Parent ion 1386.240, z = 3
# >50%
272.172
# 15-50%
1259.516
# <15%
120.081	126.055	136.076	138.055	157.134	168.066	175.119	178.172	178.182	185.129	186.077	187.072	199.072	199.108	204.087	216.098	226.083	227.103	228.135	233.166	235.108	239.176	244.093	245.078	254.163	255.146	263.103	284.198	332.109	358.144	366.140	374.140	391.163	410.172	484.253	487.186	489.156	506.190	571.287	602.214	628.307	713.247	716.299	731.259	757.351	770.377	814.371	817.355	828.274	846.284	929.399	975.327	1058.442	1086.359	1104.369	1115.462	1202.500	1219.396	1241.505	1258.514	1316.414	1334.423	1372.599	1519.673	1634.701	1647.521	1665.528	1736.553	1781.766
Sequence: ALVPEMEDEDEEDDSEDAINEFDFLGSGEDGEGSPDPR
Reliability: high, 99%
Alternative assignments: n/a
Modifications: none | Chemical formula: C171H250N42O77S | Theoretical neutral mass: 4155.6659 Da | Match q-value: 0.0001 | Observed mass: 4155.698 Da
What each peak is: 120.081 -> immonium F | 157.134 -> a2 | 175.119 -> y1 | 185.129 -> b2 | 187.072 -> int. DA | 199.108 -> int. PE-CO | 216.098 -> int. NE-CO | 226.083 -> int. NE-H2O | 227.103 -> int. PE | 228.135 -> int. IN | 235.108 -> int. FD-CO | 244.093 -> int. NE | 245.078 -> int. ED | 254.163 -> y2-H2O | 255.146 -> y2-NH3 | 263.103 -> int. FD | 272.172 -> y2 | 284.198 -> b3 | 332.109 -> int. DSE | 358.144 -> int. PEM | 391.163 -> int. NEF | 410.172 -> int. FDF | 484.253 -> y4 | 487.186 -> int. PEME | 506.190 -> int. NEFD | 571.287 -> y5 | 602.214 -> int. PEMED | 628.307 -> y6 | 731.259 -> int. PEMEDE | 757.351 -> y7 | 770.377 -> b7 | 814.371 -> y8 | 929.399 -> y9 | 1058.442 -> y10 | 1115.462 -> y11 | 1202.500 -> y12 | 1241.505 -> y13-H2O | 1258.514 -> b11 | 1259.516 -> y13 | 1372.599 -> y14 | 1519.673 -> y15 | 1634.701 -> y16 | 1781.766 -> y17

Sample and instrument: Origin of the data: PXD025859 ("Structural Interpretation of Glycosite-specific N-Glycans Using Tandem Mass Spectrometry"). The peptides come from proteins digested with trypsin. Fragment spectra were generated by HCD and measured on Orbitrap Fusion Lumos.